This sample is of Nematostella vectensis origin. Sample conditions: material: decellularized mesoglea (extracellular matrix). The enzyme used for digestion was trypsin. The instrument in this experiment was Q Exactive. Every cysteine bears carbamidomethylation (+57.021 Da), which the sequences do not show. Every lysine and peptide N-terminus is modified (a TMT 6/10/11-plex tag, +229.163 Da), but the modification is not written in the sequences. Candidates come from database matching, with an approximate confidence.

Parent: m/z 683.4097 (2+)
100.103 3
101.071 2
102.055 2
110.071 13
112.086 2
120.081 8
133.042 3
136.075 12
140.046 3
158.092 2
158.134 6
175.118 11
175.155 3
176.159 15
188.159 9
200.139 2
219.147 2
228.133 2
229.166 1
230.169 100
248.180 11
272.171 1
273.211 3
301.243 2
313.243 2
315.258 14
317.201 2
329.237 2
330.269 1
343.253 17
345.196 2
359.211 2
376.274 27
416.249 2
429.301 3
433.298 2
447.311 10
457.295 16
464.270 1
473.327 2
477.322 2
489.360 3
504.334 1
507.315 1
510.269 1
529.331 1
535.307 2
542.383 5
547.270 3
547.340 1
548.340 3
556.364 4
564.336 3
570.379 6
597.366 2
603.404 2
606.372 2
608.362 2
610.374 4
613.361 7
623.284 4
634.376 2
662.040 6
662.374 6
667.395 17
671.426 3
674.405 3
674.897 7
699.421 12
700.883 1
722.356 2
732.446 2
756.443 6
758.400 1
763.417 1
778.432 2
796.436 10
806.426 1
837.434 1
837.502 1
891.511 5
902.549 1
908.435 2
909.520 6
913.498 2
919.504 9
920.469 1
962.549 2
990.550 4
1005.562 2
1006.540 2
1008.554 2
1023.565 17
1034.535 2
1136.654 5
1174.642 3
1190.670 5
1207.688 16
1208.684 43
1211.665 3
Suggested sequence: INLEGYAK
Assignment confidence: confident, 99%
PTMs: only the fixed ones | Molecular formula: C57[13C]8H106N12[15N]2O17 | Precursor error: -1.5 ppm | Intensity explained: 54% | Cleavages seen: 7 of 7 | Order not fixed by the main ion series: none
Explained peaks: 376.274 is y1 | 447.311 is y2 | 610.374 is y3 | 667.395 is y4 | 796.436 is y5 | 909.520 is y6 | 1023.565 is y7 | 343.253 is b1 | 457.295 is b2 | 570.379 is b3 | 699.421 is b4 | 756.443 is b5 | 919.504 is b6 | 990.550 is b7 | 778.432 is y5-H2O | 891.511 is y6-H2O | 1005.562 is y7-H2O | 1006.540 is y7-NH3 | 315.258 is a1 | 429.301 is a2 | 542.383 is a3 | 671.426 is a4 | 962.549 is a7 | 674.405 is prec-H2O^2 | 674.897 is prec-NH3^2 | 102.055 is immonium E | 136.075 is immonium Y | 230.169 is cleaved tag